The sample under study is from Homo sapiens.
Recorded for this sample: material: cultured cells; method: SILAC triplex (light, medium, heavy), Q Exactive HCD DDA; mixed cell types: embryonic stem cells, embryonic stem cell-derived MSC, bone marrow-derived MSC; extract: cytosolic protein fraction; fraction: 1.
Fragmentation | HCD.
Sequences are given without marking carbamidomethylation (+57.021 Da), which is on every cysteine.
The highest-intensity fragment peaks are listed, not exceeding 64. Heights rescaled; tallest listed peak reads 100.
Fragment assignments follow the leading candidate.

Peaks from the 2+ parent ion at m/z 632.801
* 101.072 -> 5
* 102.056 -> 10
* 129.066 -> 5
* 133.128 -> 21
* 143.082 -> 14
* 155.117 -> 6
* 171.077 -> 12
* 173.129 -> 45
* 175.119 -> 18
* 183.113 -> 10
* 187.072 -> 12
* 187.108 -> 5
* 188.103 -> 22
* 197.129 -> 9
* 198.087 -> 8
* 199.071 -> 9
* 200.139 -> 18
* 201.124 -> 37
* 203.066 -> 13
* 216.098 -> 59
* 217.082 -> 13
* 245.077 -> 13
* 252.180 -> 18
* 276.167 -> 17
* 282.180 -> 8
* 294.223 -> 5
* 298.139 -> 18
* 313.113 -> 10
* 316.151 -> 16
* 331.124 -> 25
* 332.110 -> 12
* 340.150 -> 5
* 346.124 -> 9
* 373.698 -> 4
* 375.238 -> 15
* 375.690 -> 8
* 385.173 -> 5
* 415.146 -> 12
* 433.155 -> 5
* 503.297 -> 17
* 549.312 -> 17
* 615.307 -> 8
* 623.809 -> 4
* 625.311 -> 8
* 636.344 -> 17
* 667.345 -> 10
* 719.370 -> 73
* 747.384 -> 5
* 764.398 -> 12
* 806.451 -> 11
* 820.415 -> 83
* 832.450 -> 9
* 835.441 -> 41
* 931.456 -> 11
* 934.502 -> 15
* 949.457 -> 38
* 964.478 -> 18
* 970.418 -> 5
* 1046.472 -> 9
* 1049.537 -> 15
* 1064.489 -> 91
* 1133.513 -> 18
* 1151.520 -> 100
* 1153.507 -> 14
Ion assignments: y1 = 175.119 | y2 = 276.167 | y3 = 375.238 | y4 = 503.297 | y6 = 719.370 | y7 = 820.415 | y8 = 949.457 | y9 = 1064.489 | y10 = 1151.520 | b2 = 201.124 | b3 = 316.151 | y5-NH3 = 615.307 | y8-H2O = 931.456 | y9-H2O = 1046.472 | y10-H2O = 1133.513 | b2-H2O = 183.113 | b3-H2O = 298.139 | a2 = 173.129 | SE-H2O internal = 199.071 | SD internal = 203.066 | SE internal = 217.082 | DE internal = 245.077 | SDE internal = 332.110 | DET internal = 346.124 | SDET internal = 433.155 | immonium Q = 101.072 | immonium E = 102.056
Rank 1: ISDETSEQVTR (prob. 90%)
Molecular formula: C50H85N15O23 | Calculated monoisotopic mass: 1263.5943 Da | Cleavages seen: 9 of 10 | Neutral mass: 1263.587 Da | Stretches of unproven order: S6-E7